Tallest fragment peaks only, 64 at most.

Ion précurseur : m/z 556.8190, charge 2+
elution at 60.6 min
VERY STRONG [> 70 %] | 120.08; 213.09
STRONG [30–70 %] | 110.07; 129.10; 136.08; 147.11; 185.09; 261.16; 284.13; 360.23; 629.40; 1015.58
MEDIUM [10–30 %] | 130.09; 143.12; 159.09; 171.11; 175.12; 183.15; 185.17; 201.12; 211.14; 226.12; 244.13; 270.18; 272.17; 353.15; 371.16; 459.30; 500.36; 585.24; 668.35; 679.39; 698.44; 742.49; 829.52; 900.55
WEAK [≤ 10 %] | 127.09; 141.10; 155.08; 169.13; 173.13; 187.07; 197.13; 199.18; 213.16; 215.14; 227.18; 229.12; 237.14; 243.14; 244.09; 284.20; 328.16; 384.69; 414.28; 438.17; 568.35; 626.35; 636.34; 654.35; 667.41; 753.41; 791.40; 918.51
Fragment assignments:
- y1, 147.11
- y2, 261.16
- y3, 360.23
- y4, 459.30
- y6, 629.40
- y7, 742.49
- y8, 829.52
- y9, 900.55
- y10, 1015.58
- b2, 213.09
- b3, 284.13
- b4, 371.16
- b7, 654.35
- b8, 753.41
- y1-H2O, 129.10
- y1-NH3, 130.09
- y2-NH3, 244.13
- b4-H2O, 353.15
- b7-H2O, 636.34
- a2, 185.09
- a7, 626.35
- internal IG-CO, 143.12
- internal IG, 171.11
- internal SI-CO, 173.13
- internal LV-CO, 185.17
- internal DA, 187.07
- internal SI, 201.12
- internal LV, 213.16
- internal GLV, 270.18
- internal IGL, 284.20
Peptide call: PDASIGLVVNK (high, 99%)
Chemical formula: C49H85N13O16
Monoisotopic mass: 1111.6237 Da
Termini: one end was not made by the enzyme

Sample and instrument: Enzymatic digestion was performed using trypsin. Fragment ions were generated by HCD.